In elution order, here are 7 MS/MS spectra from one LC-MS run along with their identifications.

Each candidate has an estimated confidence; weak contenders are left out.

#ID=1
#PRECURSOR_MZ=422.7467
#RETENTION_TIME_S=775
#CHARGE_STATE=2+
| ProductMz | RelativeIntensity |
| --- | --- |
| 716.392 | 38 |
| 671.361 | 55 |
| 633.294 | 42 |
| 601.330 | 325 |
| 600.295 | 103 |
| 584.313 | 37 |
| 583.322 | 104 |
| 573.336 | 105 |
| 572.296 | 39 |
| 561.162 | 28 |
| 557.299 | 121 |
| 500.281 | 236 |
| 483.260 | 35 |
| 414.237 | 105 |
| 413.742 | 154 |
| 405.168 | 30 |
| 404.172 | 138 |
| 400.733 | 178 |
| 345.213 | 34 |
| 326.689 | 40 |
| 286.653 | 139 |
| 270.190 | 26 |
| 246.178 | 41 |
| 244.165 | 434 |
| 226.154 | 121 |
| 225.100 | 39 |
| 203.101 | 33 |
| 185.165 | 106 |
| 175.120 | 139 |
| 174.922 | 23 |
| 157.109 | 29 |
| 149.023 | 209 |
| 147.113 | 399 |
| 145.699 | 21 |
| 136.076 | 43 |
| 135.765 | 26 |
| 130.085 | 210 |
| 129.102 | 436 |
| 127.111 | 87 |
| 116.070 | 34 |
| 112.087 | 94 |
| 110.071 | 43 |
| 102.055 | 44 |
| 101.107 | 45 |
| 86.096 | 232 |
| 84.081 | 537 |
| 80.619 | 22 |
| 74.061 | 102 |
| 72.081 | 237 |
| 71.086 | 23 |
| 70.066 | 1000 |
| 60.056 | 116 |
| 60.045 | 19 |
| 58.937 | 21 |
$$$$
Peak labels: 147.113 (y1 +K), 244.165 (y2 +P), 345.213 (y3 +T), 270.190 (b2 +RI), 500.281 (b4 +TE), 601.330 (b5 +T), 129.102 (y1-H2O), 130.085 (y1-NH3), 226.154 (y2-H2O), 671.361 (y6-NH3), 483.260 (b4-NH3), 583.322 (b5-H2O), 573.336 (a5), 413.742 (parent-H2O^2), 414.237 (parent-NH3^2), 70.066 (imm P), 74.061 (imm T), 84.081 (imm K-NH3), 86.096 (imm L/I), 101.107 (imm K), 102.055 (imm E), 112.087 (imm R-NH3)
Top hit: RITETPK (prob. 95%)
PTMs: none | Monoisotopic mass: 843.4814 Da | Precursor mass error: -3.0 ppm | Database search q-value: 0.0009 | Source protein: Hydroxymethylglutaryl-CoA synthase (ERG13, P54839) | Residues: 436-442 | Stretches of unproven order: R1-I2, T3-E4

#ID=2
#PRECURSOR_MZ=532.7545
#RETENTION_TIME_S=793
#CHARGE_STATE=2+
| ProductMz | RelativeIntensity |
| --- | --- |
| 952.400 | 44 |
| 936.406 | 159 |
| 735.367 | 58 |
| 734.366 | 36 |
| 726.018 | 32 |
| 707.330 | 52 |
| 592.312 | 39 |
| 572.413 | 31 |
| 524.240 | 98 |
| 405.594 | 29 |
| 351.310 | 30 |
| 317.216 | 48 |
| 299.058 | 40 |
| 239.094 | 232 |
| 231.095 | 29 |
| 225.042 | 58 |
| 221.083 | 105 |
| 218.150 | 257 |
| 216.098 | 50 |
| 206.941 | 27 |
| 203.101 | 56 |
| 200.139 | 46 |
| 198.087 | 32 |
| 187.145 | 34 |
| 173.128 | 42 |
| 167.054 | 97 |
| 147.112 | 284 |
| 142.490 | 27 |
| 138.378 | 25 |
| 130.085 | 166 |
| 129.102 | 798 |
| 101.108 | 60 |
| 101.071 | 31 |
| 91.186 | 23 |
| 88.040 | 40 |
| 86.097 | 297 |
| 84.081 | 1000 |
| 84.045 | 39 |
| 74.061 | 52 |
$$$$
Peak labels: 147.112 (y1 +K), 218.150 (y2 +A), 317.216 (y3 +V), 592.312 (y6 +GSM), 707.330 (y7 +D), 936.406 (y9 +ND), 129.102 (y1-H2O), 130.085 (y1-NH3), 200.139 (y2-H2O), 101.108 (a1), 524.240 (parent-NH3^2), 84.081 (imm K-NH3), 88.040 (imm D)
Top hit: KNDDGSMVAK (prob. 99%)
PTMs: none | Monoisotopic mass: 1063.4968 Da | Precursor mass error: -2.2 ppm | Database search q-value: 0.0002 | Source protein: Glutamate--tRNA ligase, cytoplasmic (GUS1, P46655) | Residues: 586-595 | Stretches of unproven order: N2-D3, G5-M7

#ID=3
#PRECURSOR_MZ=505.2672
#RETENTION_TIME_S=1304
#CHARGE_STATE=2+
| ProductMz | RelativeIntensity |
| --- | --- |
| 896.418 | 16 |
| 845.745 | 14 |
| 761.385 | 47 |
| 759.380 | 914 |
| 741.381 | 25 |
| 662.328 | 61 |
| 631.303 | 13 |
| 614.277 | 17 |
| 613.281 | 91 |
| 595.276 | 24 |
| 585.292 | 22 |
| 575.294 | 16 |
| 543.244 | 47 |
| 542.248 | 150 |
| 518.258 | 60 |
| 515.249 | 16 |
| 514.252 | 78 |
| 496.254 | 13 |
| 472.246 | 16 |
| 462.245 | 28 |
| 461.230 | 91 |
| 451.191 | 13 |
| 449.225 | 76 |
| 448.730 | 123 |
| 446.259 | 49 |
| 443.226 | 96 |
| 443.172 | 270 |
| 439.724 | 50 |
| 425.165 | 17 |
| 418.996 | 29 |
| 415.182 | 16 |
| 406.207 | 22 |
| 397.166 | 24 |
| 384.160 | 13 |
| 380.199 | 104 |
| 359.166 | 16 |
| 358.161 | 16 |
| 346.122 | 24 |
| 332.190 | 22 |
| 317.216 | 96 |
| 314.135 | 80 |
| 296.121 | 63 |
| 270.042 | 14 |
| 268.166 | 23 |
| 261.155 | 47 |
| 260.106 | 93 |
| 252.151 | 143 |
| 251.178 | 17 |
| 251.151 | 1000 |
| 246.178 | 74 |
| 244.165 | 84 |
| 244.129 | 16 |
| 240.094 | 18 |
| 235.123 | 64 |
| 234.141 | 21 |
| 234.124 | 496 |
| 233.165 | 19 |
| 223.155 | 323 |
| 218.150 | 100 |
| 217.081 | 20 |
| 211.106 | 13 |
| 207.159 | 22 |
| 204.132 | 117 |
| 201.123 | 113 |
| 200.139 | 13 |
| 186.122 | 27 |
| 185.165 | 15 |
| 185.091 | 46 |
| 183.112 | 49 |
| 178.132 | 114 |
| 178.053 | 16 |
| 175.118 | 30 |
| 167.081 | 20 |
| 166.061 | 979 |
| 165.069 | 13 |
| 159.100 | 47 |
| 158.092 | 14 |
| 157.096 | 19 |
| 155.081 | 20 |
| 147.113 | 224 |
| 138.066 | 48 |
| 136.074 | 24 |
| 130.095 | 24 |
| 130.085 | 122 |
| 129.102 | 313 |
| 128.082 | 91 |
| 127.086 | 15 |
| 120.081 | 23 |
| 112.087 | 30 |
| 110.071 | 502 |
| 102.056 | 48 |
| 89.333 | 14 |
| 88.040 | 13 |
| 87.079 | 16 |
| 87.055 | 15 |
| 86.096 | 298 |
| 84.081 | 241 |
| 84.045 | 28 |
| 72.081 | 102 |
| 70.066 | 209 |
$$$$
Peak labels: 147.113 (y1 +K), 218.150 (y2 +A), 317.216 (y3 +V), 446.259 (y4 +E), 575.294 (y5 +E), 662.328 (y6 +S), 759.380 (y7 +P), 380.199 (y7^2), 448.730 (y8^2 +H), 251.151 (b2 +IH), 129.102 (y1-H2O), 130.085 (y1-NH3), 200.139 (y2-H2O), 201.123 (y2-NH3), 741.381 (y7-H2O), 439.724 (y8-H2O^2), 223.155 (a2), 157.096 (PS-CO internal), 167.081 (PS-H2O internal), 185.091 (PS internal), 217.081 (SE internal), 296.121 (PSE-H2O internal), 314.135 (PSE internal), 346.122 (SEE internal), 358.161 (EEV internal), 451.191 (HPSE internal), 542.248 (PSEEV internal), 613.281 (PSEEVA internal), 70.066 (imm P), 72.081 (imm V), 84.045 (imm E-H2O), 84.081 (imm K-NH3), 86.096 (imm L/I), 102.056 (imm E), 110.071 (imm H)
Top hit: IHPSEEVAK (prob. 99%)
PTMs: none | Monoisotopic mass: 1008.5240 Da | Precursor mass error: -4.1 ppm | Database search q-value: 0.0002 | Source protein: Sphingolipid C4-hydroxylase SUR2 (SUR2, P38992) | Residues: 81-89 | Stretches of unproven order: none

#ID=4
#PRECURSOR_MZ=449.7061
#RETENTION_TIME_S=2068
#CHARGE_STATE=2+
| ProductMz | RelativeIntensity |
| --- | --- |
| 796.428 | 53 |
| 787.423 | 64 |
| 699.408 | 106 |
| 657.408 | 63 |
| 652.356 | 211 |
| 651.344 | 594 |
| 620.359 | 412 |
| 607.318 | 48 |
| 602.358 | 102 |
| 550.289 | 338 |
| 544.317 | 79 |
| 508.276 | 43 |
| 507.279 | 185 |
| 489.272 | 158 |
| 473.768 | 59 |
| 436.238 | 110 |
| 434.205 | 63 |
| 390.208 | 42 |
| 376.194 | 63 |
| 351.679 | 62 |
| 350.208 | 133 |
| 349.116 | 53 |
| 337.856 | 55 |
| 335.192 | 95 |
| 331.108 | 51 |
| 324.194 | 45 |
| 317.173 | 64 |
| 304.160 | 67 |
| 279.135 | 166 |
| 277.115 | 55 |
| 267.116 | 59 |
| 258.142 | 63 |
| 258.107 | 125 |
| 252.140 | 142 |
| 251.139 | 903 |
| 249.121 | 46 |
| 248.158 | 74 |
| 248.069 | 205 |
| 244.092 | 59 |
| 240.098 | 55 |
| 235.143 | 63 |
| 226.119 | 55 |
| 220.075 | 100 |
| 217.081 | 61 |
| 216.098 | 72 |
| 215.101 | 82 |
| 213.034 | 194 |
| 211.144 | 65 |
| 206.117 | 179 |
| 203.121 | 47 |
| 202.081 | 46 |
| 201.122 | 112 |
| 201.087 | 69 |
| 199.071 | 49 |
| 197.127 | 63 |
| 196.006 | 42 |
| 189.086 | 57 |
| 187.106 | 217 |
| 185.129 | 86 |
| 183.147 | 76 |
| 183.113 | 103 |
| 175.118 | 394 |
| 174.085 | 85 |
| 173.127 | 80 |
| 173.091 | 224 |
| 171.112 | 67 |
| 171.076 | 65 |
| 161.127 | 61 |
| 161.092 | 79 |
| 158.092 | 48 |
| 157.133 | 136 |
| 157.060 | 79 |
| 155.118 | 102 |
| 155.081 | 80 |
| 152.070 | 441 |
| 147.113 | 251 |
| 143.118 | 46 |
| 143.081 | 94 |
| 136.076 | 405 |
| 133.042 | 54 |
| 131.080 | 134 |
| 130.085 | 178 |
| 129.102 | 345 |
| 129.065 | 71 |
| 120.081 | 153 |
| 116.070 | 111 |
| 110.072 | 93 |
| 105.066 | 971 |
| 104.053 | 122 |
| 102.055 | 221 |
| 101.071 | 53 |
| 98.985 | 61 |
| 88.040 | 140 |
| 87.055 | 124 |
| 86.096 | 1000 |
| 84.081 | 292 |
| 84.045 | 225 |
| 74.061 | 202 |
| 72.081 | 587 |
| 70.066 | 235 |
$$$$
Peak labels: 175.118 (y1 +R), 304.160 (y2 +E), 550.289 (y4 +VF), 651.344 (y5 +T), 248.069 (b2 +SC(cam)), 349.116 (b3 +T), 158.092 (y1-NH3), 434.205 (y3-NH3), 317.173 (y5-H2O^2), 331.108 (b3-H2O), 220.075 (a2), 72.081 (imm V), 74.061 (imm T), 84.045 (imm E-H2O), 102.055 (imm E), 120.081 (imm F), 133.042 (imm C(cam))
Top hit: SC(cam)TVFER (prob. 90%)
PTMs: carbamidomethylation on C2 | Monoisotopic mass: 897.4015 Da | Precursor mass error: -4.2 ppm | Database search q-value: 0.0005 | Source protein: Uncharacterized transporter YBR287W (YBR287W, P38355) | Residues: 243-249 | Stretches of unproven order: S1-C2, V4-F5

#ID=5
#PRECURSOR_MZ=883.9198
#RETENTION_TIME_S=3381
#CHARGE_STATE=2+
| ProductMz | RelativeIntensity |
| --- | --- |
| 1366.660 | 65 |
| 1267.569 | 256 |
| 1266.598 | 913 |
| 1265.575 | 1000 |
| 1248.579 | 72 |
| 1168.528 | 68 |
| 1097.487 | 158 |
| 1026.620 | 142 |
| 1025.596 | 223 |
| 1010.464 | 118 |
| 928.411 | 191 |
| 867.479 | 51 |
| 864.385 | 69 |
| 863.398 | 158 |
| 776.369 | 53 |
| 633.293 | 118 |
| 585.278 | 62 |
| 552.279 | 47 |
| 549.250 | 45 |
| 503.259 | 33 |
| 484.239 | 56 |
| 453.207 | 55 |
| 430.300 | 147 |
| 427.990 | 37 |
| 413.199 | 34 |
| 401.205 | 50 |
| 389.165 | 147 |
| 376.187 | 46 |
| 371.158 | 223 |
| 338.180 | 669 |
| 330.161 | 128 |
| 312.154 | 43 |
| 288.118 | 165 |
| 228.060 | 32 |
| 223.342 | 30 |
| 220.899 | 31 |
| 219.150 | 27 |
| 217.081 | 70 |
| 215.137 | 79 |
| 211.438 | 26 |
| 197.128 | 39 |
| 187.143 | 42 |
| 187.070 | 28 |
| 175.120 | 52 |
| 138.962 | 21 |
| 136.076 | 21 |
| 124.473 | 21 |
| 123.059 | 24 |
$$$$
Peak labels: 175.120 (y1 +R), 338.180 (y2 +Y), 453.207 (y3 +D), 552.279 (y4 +V), 776.369 (y6 +SH), 863.398 (y7 +S), 1010.464 (y8 +F), 1097.487 (y9 +S), 549.250 (y9^2), 1168.528 (y10 +A), 1265.575 (y11 +P), 633.293 (y11^2), 1366.660 (y12 +T), 215.137 (b2 +IT), 330.161 (b3 +D), 401.205 (b4 +A), 1248.579 (y11-NH3), 197.128 (b2-H2O), 312.154 (b3-H2O), 484.239 (b5-H2O), 187.143 (a2), 187.070 (DA internal), 217.081 (TD internal), 288.118 (TDA internal), 389.165 (TDAT internal), 136.076 (imm Y)
Top hit: ITDATPASFSSHVDYR (prob. 99%)
PTMs: none | Monoisotopic mass: 1765.8271 Da | Precursor mass error: -1.2 ppm | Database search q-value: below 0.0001 | Source protein: Repressible alkaline phosphatase (PHO8, P11491) | Residues: 172-187 | Stretches of unproven order: I1-T2, S11-H12

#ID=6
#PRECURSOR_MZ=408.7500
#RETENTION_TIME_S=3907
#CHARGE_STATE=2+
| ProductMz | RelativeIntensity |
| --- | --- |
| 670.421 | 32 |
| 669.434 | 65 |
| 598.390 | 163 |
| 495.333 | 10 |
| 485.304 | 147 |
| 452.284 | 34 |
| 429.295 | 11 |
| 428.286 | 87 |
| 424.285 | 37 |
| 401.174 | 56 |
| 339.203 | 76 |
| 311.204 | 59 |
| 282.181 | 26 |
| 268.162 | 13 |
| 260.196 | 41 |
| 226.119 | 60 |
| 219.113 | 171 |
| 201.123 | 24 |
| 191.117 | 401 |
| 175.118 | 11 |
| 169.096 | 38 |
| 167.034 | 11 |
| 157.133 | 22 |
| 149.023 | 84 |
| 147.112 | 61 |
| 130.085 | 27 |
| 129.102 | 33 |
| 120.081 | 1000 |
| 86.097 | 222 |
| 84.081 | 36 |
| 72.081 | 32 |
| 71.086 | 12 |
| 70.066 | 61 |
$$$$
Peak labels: 147.112 (y1 +K), 260.196 (y2 +L), 428.286 (y4 +PA), 485.304 (y5 +G), 598.390 (y6 +L), 219.113 (b2 +FA), 129.102 (y1-H2O), 130.085 (y1-NH3), 191.117 (a2), 169.096 (PA internal), 226.119 (GPA internal), 268.162 (LGP internal), 282.181 (PAL internal), 339.203 (ALGP internal), 70.066 (imm P), 84.081 (imm K-NH3), 86.097 (imm L/I), 120.081 (imm F)
Top hit: FALGPALK (prob. 99%)
PTMs: none | Monoisotopic mass: 815.4905 Da | Precursor mass error: -6.2 ppm | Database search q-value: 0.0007 | Stretches of unproven order: F1-A2, P5-A6

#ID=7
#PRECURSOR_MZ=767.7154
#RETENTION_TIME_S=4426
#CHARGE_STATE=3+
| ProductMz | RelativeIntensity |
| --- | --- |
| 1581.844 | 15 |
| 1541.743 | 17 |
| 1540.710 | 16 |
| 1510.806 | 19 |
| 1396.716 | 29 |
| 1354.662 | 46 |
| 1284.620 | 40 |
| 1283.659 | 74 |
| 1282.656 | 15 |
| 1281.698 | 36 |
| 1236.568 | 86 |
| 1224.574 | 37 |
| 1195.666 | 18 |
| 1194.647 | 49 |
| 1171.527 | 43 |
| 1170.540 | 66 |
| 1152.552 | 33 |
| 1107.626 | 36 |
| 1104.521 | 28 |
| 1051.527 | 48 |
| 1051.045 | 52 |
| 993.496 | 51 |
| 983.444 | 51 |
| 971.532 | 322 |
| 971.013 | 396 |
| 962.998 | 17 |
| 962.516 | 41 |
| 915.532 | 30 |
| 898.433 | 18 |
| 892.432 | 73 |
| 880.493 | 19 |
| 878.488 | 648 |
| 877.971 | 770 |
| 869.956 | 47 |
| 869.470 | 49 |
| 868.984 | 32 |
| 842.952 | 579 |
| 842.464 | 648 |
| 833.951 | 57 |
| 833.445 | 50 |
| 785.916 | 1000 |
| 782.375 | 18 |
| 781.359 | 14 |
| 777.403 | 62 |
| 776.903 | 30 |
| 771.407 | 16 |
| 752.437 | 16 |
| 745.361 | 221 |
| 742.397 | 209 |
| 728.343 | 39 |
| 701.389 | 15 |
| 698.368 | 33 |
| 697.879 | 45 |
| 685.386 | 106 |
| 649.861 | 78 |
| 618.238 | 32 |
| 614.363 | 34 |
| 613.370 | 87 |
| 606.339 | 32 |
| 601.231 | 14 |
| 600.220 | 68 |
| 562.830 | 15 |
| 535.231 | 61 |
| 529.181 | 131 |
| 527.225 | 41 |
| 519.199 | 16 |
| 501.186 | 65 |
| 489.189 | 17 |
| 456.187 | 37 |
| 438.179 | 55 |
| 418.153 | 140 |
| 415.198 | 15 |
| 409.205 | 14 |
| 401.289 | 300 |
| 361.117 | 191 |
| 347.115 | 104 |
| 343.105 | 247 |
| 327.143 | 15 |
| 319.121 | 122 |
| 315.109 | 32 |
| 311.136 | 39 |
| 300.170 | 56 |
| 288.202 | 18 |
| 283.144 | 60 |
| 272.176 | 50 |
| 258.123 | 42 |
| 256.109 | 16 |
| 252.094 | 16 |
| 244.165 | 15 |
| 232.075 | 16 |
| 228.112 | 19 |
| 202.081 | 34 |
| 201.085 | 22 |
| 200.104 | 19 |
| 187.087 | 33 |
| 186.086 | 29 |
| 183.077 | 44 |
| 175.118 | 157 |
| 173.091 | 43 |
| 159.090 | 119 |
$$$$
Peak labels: 175.118 (y1 +R), 288.202 (y2 +I), 401.289 (y3 +I), 613.370 (y5 +PD), 562.830 (y10^2), 606.339 (y11^2 +S), 649.861 (y12^2 +S), 685.386 (y13^2 +A), 742.397 (y14^2 +N), 785.916 (y15^2 +S), 842.464 (y16^2 +I), 877.971 (y17^2 +A), 971.013 (y18^2 +W), 1051.045 (y19^2 +C(cam)), 201.085 (b2 +EA), 361.117 (b3 +C(cam)), 618.238 (b5 +WA), 752.437 (y6-NH3), 880.493 (y7-NH3), 1107.626 (y10-NH3), 1194.647 (y11-NH3), 1281.698 (y12-NH3), 776.903 (y15-H2O^2), 777.403 (y15-NH3^2), 833.445 (y16-H2O^2), 833.951 (y16-NH3^2), 868.984 (y17-H2O^2), 869.470 (y17-NH3^2), 962.516 (y18-NH3^2), 183.077 (b2-H2O), 343.105 (b3-H2O), 529.181 (b4-H2O), 600.220 (b5-H2O), 173.091 (a2), 186.086 (NA internal), 202.081 (SN internal), 232.075 (AC(cam) internal), 258.123 (WA internal), 319.121 (C(cam)W-CO internal), 347.115 (C(cam)W internal), 418.153 (AC(cam)W internal), 489.189 (AC(cam)WA internal), 159.090 (imm W)
Top hit: EAC(cam)WAISNASSGGLQRPDIIR (prob. 99%)
PTMs: carbamidomethylation on C3 | Monoisotopic mass: 2300.1332 Da | Precursor mass error: -3.8 ppm | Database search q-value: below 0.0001 | Source protein: Importin subunit alpha (SRP1, Q02821) | Residues: 402-422 | Stretches of unproven order: E1-A2, G12-R16, P17-D18

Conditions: The origin of the sample is Saccharomyces cerevisiae. Benchmark study testing how statistical analysis affects the detection of differentially abundant proteins in label-free LC-MS/MS. Four samples with a constant yeast tryptic digest background were spiked with six proteins at different known amounts, and each sample was analysed in three acquisitions. This project holds the OpenMS analysis exported to mzTab. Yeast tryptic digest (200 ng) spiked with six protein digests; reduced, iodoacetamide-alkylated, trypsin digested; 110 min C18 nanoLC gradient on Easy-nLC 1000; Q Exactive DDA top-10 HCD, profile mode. Recorded for this sample: strain: S288c (ATCC 204508); material: tryptic digest of whole cells with spiked-in protein digests; spike-in mixture: sample 1. Protease for the digest: trypsin. Fragmentation was carried out by HCD, with Q Exactive as the instrument.